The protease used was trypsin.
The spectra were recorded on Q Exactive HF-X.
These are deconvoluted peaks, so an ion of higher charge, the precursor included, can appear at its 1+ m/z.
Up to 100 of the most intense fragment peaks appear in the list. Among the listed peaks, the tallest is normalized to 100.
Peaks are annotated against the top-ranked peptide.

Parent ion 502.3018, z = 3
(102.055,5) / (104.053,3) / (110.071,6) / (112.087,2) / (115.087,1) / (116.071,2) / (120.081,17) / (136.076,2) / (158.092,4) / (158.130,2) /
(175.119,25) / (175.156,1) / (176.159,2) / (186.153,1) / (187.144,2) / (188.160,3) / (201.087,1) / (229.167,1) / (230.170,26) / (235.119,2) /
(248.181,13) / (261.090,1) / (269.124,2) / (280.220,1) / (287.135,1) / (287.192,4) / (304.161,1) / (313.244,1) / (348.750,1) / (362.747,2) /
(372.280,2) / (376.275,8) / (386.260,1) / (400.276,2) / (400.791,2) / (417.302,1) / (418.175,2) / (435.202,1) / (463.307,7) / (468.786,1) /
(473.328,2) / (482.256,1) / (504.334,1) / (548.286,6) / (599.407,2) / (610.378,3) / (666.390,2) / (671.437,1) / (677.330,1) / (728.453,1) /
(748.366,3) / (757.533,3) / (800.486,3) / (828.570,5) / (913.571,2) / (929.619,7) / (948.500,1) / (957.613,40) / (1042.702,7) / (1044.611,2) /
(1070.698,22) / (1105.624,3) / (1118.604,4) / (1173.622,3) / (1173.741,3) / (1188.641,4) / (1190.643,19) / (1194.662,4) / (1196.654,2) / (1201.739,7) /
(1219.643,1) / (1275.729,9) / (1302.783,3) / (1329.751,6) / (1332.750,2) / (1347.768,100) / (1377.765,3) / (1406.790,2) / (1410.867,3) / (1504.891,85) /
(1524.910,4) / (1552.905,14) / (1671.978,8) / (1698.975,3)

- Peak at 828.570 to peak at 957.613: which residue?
  The residue mass of glutamate (E) is 129.043, which matches the gap of 129.043.

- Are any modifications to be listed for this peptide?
  Yes. On the peptide: a TMT 6/10/11-plex tag on the N-terminus and a TMT 6/10/11-plex tag on K3.

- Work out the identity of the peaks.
  102.055 -> imm E; 104.053 -> imm M; 112.087 -> imm R-NH3; 158.092 -> y1-NH3; 175.119 -> y1; 230.170 -> intact tag; 287.135 -> y2-NH3; 287.192 -> b1; 304.161 -> y2; 372.280 -> a2; 400.276 -> b2; 418.175 -> y3-NH3; 435.202 -> y3; 548.286 -> y4; 677.330 -> y5; 748.366 -> y6; 757.533 -> b3; 828.570 -> b4; 929.619 -> a5; 957.613 -> b5; 1042.702 -> a6; 1070.698 -> b6; 1105.624 -> y7; 1173.741 -> a7; 1201.739 -> b7; 1504.891 -> precursor

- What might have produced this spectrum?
  - (+229.16)-GLK(+229.16)AELMER, 99%

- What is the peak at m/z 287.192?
  m/z: 287.192 | Ion: b1 | Description: the first residue (G), charge 1+

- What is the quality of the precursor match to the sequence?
  The mass error is -0.9 ppm, as the calculated m/z is 502.3022.

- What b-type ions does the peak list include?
  b1, b2, b3, b4, b5, b6 and b7.